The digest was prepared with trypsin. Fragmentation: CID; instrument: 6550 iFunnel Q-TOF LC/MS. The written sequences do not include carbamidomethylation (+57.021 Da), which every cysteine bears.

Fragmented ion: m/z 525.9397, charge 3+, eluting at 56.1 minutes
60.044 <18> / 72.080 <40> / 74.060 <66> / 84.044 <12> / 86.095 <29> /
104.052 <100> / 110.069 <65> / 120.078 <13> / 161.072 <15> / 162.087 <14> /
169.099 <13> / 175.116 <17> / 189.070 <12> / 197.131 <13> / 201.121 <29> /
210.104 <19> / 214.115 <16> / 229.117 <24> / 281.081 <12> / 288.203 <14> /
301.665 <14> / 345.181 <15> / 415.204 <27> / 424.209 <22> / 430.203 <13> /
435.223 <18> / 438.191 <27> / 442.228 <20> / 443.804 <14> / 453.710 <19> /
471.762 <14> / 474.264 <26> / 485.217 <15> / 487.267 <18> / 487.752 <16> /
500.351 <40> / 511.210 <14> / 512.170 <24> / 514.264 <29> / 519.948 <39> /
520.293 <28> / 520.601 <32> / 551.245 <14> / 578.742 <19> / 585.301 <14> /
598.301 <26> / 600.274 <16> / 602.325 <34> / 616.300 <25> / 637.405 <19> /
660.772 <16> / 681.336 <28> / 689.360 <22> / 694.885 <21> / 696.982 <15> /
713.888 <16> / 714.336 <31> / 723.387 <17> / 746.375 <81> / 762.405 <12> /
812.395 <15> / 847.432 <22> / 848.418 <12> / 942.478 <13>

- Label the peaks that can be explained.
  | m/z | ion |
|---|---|
| 175.116 | y1+ +R |
| 288.203 | y2+ +I |
| 474.264 | y4+ +GE |
| 602.325 | y5+ +Q |
| 301.665 | y5++ |
| 689.360 | y6+ +S |
| 345.181 | y6++ |
| 746.375 | y7+ +G |
| 847.432 | y8+ +T |
| 424.209 | y8++ |
| 189.070 | b2+ +MG |
| 616.300 | b6+ |
| 585.301 | y5-NH3+ |
| 415.204 | y8-H2O++ |
| 471.762 | y9-H2O++ |
| 713.888 | y14-H2O++ |
| 598.301 | b6-H2O+ |
| 161.072 | a2+ |
| 519.948 | parent-H2O+++ |
| 201.121 | int(LS) |
| 60.044 | imm(S) |
| 72.080 | imm(V) |
| 74.060 | imm(T) |
| 84.044 | imm(E-H2O) |
| 86.095 | imm(L/I) |
| 104.052 | imm(M) |

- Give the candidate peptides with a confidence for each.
  MGQLSVLTGSQGEIR (fairly confident)